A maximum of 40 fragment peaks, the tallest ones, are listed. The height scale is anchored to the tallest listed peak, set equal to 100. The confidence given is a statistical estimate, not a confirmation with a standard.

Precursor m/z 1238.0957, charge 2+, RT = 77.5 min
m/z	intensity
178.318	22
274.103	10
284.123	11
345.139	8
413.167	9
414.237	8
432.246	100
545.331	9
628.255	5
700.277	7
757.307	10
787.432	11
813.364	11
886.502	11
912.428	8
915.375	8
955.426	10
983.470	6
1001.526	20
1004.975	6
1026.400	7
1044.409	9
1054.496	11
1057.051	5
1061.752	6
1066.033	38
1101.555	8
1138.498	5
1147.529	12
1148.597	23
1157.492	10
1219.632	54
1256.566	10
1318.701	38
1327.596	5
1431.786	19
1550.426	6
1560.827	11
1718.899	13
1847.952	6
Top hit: SADAPADEGTEIVAFDVGNAIPSTK
Confidence: 0.99
Modifications: none
Precursor mass error: -1.8 ppm
Matched intensity: 81%
Bonds covered: 14 of 24
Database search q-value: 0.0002
Cleavage: one end was not made by the enzyme
Order not fixed by the main ion series: S1-D3, P5-D7, G9-T10, G18-A20, P22-K25
Ions assigned: [(274.103, "b3"), (284.123, "int. DAP"), (345.139, "b4"), (413.167, "int. PADE"), (414.237, "y4-H2O"), (432.246, "y4"), (545.331, "y5"), (628.255, "b7"), (757.307, "b8"), (787.432, "y8"), (886.502, "y9"), (915.375, "b10"), (1001.526, "y10"), (1026.400, "b11-H2O"), (1044.409, "b11"), (1066.033, "y21²⁺"), (1101.555, "y22²⁺"), (1148.597, "y11"), (1157.492, "b12"), (1219.632, "y12"), (1256.566, "b13"), (1318.701, "y13"), (1327.596, "b14"), (1431.786, "y14"), (1560.827, "y15"), (1718.899, "y17"), (1847.952, "y18")]

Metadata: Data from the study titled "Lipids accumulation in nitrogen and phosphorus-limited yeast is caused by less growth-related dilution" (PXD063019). The study covers Yarrowia lipolytica and Rhodotorula toruloides. Sample details: strain: IFO0880; material: cells; method: label-free data-dependent acquisition, Orbitrap Fusion Lumos. enzyme=trypsin. Fragmentation used: HCD.